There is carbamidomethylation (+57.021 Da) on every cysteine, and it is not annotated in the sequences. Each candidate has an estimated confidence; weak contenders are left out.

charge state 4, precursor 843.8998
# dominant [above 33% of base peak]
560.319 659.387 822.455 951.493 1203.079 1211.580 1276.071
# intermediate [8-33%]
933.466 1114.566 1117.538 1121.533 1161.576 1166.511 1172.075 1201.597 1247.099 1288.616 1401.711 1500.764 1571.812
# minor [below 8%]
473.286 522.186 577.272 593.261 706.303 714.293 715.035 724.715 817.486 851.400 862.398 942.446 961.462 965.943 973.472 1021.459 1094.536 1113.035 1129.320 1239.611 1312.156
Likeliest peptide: GM(ox)VDSVFQAPM(diox)GTGTHHAVLSSYEYVSQGLR (35%); alternatively something else (65%)
Identified fragments: 473.29 y4, 560.32 y5, 659.39 y6, 822.46 y7, 951.49 y8, 1114.57 y9, 1201.60 y10, 1203.08 y22-NH3++, 1211.58 y22++, 1247.10 y23++, 1276.07 b24++, 1288.62 y11, 1401.71 y12, 1500.76 y13, 1571.81 y14

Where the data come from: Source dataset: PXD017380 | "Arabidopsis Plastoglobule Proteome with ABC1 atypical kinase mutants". The sample was sourced from Arabidopsis thaliana. Sample details: strain: Col-0; time: 2.5 weeks growth; medium: soil, 16 hour photoperiod. enzyme=trypsin. MS used: Q Exactive.